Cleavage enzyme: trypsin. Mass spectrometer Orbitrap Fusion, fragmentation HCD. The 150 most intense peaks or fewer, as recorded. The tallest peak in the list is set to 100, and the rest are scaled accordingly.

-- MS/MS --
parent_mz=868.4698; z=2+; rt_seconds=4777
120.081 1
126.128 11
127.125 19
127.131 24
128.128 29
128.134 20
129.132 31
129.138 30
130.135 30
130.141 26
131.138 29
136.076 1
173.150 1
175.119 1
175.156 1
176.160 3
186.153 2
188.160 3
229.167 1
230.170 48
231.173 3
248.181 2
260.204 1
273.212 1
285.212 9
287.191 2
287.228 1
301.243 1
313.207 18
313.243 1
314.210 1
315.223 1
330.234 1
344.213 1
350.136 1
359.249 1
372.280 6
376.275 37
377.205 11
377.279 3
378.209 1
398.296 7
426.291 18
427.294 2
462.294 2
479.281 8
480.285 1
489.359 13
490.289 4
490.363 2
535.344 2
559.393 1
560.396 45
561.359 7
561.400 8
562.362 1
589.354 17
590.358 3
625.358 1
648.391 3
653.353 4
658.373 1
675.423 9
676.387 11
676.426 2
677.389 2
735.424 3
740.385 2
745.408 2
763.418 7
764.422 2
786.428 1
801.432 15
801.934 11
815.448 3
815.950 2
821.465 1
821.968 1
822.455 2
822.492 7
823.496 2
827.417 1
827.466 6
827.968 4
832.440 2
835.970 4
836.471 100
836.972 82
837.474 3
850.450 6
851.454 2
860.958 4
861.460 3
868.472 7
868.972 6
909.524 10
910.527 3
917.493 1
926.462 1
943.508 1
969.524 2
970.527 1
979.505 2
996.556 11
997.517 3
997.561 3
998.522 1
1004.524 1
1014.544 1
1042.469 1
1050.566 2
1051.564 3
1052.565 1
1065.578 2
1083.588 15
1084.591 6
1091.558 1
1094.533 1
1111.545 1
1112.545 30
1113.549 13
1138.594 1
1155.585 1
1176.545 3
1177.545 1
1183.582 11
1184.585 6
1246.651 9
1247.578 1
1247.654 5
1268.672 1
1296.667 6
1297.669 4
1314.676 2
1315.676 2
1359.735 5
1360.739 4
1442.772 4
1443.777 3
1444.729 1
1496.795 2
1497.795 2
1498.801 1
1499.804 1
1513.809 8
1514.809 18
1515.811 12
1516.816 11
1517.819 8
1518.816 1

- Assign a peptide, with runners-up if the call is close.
  1. (+229.16)-M(+15.99)LYSSSFDALK(+229.16) (0.99)

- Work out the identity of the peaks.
  120.081 → imm(F)
126.128 → reporter
127.125 → reporter
127.131 → reporter
128.128 → reporter
128.134 → reporter
129.132 → reporter
129.138 → reporter
130.135 → reporter
130.141 → reporter
131.138 → reporter
136.076 → imm(Y)
230.170 → whole tag
231.173 → whole tag 13C
350.136 → int SFD
359.249 → y1-NH3
376.275 → y1
377.205 → b1
377.279 → y1 13C
378.209 → b1 13C
426.291 → b2-CH4SO
427.294 → b2-CH4SO 13C
462.294 → a2
489.359 → y2
490.289 → b2
490.363 → y2 13C
560.396 → y3
561.400 → y3 13C
589.354 → b3-CH4SO
590.358 → b3-CH4SO 13C
625.358 → a3
653.353 → b3
675.423 → y4
676.387 → b4-CH4SO
676.426 → y4 13C
677.389 → b4-CH4SO 13C
740.385 → b4
763.418 → b5-CH4SO
764.422 → b5-CH4SO 13C
822.492 → y5
823.496 → y5 13C
827.417 → b5
836.471 → p-CH4SO(2+)
836.972 → p-CH4SO(2+) 13C
837.474 → p-CH4SO(2+) 13C2
850.450 → b6-CH4SO
851.454 → b6-CH4SO 13C
868.472 → p(2+)
868.972 → p(2+) 13C
909.524 → y6
910.527 → y6 13C
996.556 → y7
997.517 → b7-CH4SO
997.561 → y7 13C
998.522 → b7-CH4SO 13C
1065.578 → y8-H2O
1083.588 → y8
1084.591 → y8 13C
1112.545 → b8-CH4SO
1113.549 → b8-CH4SO 13C
1176.545 → b8
1177.545 → b8 13C
1183.582 → b9-CH4SO
1184.585 → b9-CH4SO 13C
1246.651 → y9
1247.578 → b9
1247.654 → y9 13C
1296.667 → b10-CH4SO
1297.669 → b10-CH4SO 13C
1359.735 → y10
1360.739 → y10 13C

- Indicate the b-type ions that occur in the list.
  b1, b2, b3, b4, b5, b8 and b9.

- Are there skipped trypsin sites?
  No.

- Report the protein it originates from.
  Cofilin/actin-depolymerizing factor homolog (tsr, P45594), residues 105 to 115.

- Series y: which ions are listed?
  y1, y2, y3, y4, y5, y6, y7, y8, y9 and y10.